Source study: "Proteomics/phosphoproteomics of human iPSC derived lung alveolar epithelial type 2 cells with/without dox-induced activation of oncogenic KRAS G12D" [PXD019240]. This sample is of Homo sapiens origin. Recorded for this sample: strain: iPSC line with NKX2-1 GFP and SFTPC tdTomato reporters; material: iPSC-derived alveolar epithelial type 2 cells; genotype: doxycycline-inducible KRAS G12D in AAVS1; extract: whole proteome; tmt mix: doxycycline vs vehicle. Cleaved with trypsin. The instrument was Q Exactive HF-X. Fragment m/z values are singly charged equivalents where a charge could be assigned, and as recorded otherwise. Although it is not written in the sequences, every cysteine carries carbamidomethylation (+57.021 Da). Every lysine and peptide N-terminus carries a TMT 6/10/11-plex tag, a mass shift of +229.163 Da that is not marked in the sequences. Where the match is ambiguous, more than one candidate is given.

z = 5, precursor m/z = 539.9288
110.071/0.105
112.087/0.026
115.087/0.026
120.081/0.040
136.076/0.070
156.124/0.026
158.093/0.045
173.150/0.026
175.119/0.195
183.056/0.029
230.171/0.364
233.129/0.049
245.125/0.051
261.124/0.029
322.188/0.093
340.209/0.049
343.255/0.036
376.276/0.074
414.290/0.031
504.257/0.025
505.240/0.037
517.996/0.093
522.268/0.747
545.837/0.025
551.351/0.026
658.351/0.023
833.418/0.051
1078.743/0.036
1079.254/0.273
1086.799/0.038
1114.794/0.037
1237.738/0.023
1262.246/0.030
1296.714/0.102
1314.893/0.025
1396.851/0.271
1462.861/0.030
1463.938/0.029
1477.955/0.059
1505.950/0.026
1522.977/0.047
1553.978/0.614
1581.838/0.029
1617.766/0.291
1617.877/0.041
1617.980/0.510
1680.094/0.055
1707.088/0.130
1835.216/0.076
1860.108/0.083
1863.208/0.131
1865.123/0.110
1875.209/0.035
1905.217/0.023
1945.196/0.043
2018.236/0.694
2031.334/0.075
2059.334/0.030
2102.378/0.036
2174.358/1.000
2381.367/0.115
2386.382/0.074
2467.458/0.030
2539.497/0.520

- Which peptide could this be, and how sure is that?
  - LGKKPMYKPVDPYSR (very strong)

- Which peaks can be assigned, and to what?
  112.09 [immonium R-NH3] | 136.08 [immonium Y] | 158.09 [y1-NH3+] | 175.12 [y1+] | 230.17 [whole tag] | 245.13 [y2-NH3+] | 343.26 [b1+] | 504.26 [y4-H2O+] | 505.24 [y4-NH3+] | 522.27 [y4+] | 833.42 [y7+] | 1086.80 [a4+] | 1114.79 [b4+] | 1477.96 [a7+] | 1505.95 [b7+] | 1581.84 [y11+] | 1835.22 [a8+] | 1863.21 [b8+] | 2031.33 [a10+] | 2059.33 [b10+] | 2174.36 [b11+]

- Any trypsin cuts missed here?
  1, located after K3.

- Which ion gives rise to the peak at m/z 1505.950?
  Peak m/z 1505.950 -> b7+: the first 7 residues (LGKKPMY), charge 1+.